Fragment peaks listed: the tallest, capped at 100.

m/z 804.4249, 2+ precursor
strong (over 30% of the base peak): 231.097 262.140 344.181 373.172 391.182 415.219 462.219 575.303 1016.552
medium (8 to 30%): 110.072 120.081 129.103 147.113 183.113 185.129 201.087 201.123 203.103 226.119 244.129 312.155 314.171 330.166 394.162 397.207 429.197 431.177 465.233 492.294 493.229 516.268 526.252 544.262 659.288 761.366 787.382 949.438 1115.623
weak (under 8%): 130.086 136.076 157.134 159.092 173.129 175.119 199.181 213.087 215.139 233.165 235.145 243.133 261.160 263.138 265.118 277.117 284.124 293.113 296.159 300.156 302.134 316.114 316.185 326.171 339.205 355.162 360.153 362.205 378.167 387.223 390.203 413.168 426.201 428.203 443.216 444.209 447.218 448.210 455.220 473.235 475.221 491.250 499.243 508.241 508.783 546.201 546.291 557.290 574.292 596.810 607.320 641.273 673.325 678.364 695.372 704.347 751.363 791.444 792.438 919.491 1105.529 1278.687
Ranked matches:
  VTEYVPQIADFVAR [99%]
Modifications: none
Molecular formula: C74H114N18O22
Matched intensity: 20%
Bond coverage: 9 of 13
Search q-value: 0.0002
Taxon: Verticillium dahliae
Residues whose order the peaks leave open: V1-T2, P6-Q7, F11-A13
Marked peaks: imm(F) 120.081, imm(Y) 136.076, a2+ 173.129, y1+ 175.119, b2-H2O+ 183.113, b2+ 201.123, b3-H2O+ 312.155, b3+ 330.166, y7-H2O++ 387.223, a4+ 465.233, b4-H2O+ 475.221, y4+ 492.294, b4+ 493.229, y9++ 508.783, b5-H2O+ 574.292, y5+ 607.320, y6+ 678.364, y7+ 791.444, y9+ 1016.552, y10+ 1115.623, y11+ 1278.687

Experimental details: Proteins were cut into peptides with trypsin. Recorded with HCD fragmentation (instrument: Q Exactive).